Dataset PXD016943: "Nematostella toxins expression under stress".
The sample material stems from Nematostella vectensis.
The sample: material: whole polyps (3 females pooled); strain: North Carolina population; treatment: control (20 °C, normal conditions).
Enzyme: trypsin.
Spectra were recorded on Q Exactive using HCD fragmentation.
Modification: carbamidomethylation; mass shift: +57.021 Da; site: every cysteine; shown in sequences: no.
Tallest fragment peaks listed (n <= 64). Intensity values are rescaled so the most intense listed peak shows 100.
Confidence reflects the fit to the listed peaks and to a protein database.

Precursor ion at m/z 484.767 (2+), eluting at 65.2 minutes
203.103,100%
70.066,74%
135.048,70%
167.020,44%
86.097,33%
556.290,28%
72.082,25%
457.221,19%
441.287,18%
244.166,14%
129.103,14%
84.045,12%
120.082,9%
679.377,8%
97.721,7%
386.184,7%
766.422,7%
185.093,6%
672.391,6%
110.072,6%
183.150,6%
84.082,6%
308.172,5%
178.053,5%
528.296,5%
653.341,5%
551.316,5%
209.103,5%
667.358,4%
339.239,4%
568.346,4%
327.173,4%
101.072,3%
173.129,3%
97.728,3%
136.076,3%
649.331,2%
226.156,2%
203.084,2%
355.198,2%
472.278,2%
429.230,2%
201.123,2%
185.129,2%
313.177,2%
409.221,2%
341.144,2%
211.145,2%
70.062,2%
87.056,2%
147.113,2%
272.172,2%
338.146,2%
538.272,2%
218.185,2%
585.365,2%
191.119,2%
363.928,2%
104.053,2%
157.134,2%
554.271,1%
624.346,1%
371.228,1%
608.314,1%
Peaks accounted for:
- 70.066: P immonium
- 72.082: V immonium
- 86.097: L/I immonium
- 110.072: H immonium
- 120.082: F immonium
- 183.150: internal-PL-CO
- 185.093: y2-H2O
- 203.103: y2
- 209.103: internal-HA
- 211.145: internal-PL
- 308.172: internal-HAV
- 327.173: b6++
- 386.184: b3
- 409.221: internal-THAV
- 457.221: b4
- 528.296: a5
- 556.290: b5
- 653.341: b6
- 766.422: b7
Interpretation: FTHAVPLPS
Conf.: 95%
Other possibilities: n/a
Molecular formula: C46H69N11O12
Theoretical neutral mass: 967.5127 Da
Bond coverage: 5 of 8
Protein: Uncharacterized protein (NEMVEDRAFT_v1g236748, A7RYG0)
Residues: 202-210
Cleavage: one end was not made by the enzyme